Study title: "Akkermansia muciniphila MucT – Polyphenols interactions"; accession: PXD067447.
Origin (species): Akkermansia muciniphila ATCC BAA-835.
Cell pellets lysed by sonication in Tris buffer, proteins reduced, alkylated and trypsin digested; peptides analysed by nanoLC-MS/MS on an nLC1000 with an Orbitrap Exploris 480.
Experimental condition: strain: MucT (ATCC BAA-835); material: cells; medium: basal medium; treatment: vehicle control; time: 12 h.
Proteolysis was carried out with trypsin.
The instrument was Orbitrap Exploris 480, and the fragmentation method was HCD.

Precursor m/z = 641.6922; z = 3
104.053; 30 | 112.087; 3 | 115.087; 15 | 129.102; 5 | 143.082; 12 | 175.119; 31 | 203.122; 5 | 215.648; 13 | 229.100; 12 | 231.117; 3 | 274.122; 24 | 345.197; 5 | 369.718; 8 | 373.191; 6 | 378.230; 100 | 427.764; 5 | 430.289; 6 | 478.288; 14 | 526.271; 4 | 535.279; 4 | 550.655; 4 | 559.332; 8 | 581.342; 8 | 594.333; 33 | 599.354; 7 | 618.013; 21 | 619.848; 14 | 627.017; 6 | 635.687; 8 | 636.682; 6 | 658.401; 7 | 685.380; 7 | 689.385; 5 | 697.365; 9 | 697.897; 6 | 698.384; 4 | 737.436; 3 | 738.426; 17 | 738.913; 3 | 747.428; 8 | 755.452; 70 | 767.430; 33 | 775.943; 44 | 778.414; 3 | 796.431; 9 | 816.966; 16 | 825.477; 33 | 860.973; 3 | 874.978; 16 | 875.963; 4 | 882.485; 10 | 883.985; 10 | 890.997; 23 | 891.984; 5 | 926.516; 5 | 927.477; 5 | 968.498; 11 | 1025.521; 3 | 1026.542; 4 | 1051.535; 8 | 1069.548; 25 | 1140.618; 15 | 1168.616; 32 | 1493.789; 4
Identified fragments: 175.119 [y1 +R], 430.289 [y3 +VR], 215.648 [y3++], 559.332 [y4 +E], 658.401 [y5 +V], 755.452 [y6 +P], 378.230 [y6++], 427.764 [y7++ +V], 478.288 [y8++ +T], 619.848 [y11++ +PGE], 697.897 [y12++ +R], 747.428 [y13++ +V], 775.943 [y14++ +G], 825.477 [y15++ +V], 550.655 [y15+++], 890.997 [y16++ +M], 594.333 [y16+++], 926.516 [y17++ +A], 618.013 [y17+++], 143.082 [b2 +AA], 274.122 [b3 +M], 373.191 [b4 +V], 685.380 [b7 +GVR], 968.498 [b10 +PGE], 1069.548 [b11 +T], 535.279 [b11++], 1168.616 [b12 +V], 1493.789 [b15 +PVE], 874.978 [b17++ +VR], 737.436 [y6-H2O], 738.426 [y6-NH3], 369.718 [y6-NH3++], 689.385 [y12-NH3++], 738.913 [y13-NH3++], 767.430 [y14-NH3++], 816.966 [y15-NH3++], 882.485 [y16-NH3++], 1051.535 [b11-H2O], 526.271 [b11-H2O++], 115.087 [a2], 345.197 [a4], 1140.618 [a12], 635.687 [parent-H2O+++], 203.122 [internal-MV-CO], 231.117 [internal-MV], 581.342 [internal-PVEVR], 104.053 [imm M], 112.087 [imm R-NH3]
Potential peptides:
- AAMVGVRPGETVPVEVRR	firm
Formula: C82H143N27O24S; Calculated mass: 1922.0520 Da; Precursor mass error: +1.4 ppm; Intensity explained: 89%; Cleavages seen: 14 of 17; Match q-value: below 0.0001; From protein: PDZ/DHR/GLGF domain protein (Amuc_0175, B2ULX5); Location: 226-243; Neutral mass: 1922.055 Da; Stretches of unproven order: P8-E10, V16-R17